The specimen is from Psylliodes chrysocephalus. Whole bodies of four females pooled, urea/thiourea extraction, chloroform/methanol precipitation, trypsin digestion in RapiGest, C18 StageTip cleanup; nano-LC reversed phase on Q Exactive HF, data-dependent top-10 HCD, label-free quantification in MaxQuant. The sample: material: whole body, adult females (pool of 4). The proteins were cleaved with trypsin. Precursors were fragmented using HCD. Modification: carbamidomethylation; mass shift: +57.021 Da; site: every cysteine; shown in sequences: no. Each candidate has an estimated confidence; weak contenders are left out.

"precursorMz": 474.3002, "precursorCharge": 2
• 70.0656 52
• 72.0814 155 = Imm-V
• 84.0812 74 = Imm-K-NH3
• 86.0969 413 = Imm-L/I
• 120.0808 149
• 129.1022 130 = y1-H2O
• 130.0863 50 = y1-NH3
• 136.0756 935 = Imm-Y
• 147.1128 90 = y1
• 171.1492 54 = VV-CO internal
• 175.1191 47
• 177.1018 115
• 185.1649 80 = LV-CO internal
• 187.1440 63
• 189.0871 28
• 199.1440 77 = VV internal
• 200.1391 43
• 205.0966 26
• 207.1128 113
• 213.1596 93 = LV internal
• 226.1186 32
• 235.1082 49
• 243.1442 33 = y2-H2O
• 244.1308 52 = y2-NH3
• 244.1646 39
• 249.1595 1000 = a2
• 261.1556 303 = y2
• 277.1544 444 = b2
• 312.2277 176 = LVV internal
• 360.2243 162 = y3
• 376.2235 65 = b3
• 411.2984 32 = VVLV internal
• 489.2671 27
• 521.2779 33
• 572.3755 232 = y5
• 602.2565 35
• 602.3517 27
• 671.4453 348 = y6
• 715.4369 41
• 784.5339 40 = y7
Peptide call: YLVVLVNK
Confidence in the match: 0.99
Calculated monoisotopic mass: 946.5852 Da
Mass error: +0.7 ppm
Matched intensity: 85%
From protein: Tr-type G domain-containing protein (PSYICH_LOCUS9726, A0A9P0D2Z0)
Organism: Psylliodes chrysocephalus